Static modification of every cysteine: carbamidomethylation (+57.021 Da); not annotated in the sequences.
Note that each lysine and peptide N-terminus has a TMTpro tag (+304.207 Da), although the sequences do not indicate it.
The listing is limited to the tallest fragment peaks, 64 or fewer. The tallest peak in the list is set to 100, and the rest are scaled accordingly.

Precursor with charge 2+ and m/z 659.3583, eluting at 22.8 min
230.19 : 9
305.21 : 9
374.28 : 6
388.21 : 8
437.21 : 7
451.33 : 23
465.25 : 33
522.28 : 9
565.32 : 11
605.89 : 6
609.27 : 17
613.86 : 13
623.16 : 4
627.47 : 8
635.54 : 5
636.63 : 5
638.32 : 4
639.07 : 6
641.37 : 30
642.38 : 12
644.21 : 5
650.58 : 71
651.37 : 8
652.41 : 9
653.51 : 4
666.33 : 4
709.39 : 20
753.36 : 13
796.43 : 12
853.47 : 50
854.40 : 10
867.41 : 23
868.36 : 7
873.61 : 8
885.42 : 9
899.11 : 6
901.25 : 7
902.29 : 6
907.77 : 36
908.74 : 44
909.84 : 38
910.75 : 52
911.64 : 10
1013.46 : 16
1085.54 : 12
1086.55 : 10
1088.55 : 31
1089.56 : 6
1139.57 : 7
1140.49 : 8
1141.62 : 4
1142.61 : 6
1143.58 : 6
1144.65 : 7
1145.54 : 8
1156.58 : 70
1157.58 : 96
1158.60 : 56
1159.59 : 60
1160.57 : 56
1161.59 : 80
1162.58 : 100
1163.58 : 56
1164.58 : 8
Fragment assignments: 437.21 a1; 451.33 y1; 465.25 b1; 522.28 b2; 565.32 y2; 609.27 b3; 638.32 a4; 650.58 p-H2O++; 652.41 y3; 653.51 y3 isotope; 666.33 b4; 709.39 y4; 753.36 b5; 796.43 y5; 853.47 y6; 854.40 y6 isotope; 867.41 b6; 868.36 b6 isotope
Possible sequences:
#1 CGSGSNK 99%
Molecular formula: C41[13C]14H94N12[15N]4O18S | Calculated mass: 1316.7004 Da | Mass error: +1.3 ppm | Intensity explained: 24% | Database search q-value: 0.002 | Organism: Rattus norvegicus | Peptide ends: one end was not made by the enzyme | Order not fixed by the main ion series: none

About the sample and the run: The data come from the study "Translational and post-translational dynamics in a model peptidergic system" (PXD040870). The sample originates from Rattus norvegicus. Sample details: strain: Sprague Dawley; material: supraoptic nucleus (neuronal cell bodies); group: treatments mixed within TMT plex: control and 48 h water deprivation; fraction: 13. Proteolysis was carried out with trypsin. Instrument: Orbitrap Fusion Lumos, CID. Fragment masses are of low resolution, good to about 0.5 m/z.